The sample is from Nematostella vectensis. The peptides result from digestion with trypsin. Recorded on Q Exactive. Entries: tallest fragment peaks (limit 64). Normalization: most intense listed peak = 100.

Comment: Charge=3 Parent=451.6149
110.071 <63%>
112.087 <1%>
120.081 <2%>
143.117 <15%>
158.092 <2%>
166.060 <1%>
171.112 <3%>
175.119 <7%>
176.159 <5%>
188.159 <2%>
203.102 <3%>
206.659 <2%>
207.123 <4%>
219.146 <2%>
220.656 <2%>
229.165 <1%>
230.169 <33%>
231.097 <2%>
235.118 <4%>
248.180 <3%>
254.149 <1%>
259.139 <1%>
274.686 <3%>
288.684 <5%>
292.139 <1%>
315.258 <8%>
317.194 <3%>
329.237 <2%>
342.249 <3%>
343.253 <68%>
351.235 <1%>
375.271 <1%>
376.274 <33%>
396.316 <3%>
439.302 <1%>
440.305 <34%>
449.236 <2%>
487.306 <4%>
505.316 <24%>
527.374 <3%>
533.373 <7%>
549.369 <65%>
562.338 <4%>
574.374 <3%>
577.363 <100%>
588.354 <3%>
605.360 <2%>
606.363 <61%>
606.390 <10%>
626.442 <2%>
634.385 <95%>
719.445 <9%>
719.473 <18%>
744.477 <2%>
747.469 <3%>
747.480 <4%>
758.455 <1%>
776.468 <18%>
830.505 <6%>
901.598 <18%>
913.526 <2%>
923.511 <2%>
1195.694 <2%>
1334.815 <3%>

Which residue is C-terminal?
The residue is lysine (K).

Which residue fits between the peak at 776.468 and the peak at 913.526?
Taking the difference yields 137.058, in agreement with histidine (H), residue mass 137.059.

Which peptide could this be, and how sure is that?
* (+229.16)-LPHGITEK(+229.16)	0.99

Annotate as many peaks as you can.
376.274 -> y1 | 505.316 -> y2 | 606.363 -> y3 | 719.445 -> y4 | 776.468 -> y5 | 913.526 -> y6 | 343.253 -> b1 | 440.305 -> b2 | 577.363 -> b3 | 634.385 -> b4 | 747.469 -> b5 | 487.306 -> y2-H2O | 588.354 -> y3-H2O | 758.455 -> y5-H2O | 830.505 -> b6-H2O | 315.258 -> a1 | 549.369 -> a3 | 606.390 -> a4 | 719.473 -> a5 | 143.117 -> internal GI-CO | 171.112 -> internal GI | 203.102 -> internal TE-CO | 207.123 -> internal PH-CO | 231.097 -> internal TE | 235.118 -> internal PH | 292.139 -> internal PHG | 110.071 -> imm. H | 230.169 -> tag ion

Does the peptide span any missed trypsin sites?
None.

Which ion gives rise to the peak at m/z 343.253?
That's b1 at m/z 343.253, in other words the first residue (L), charge 1+.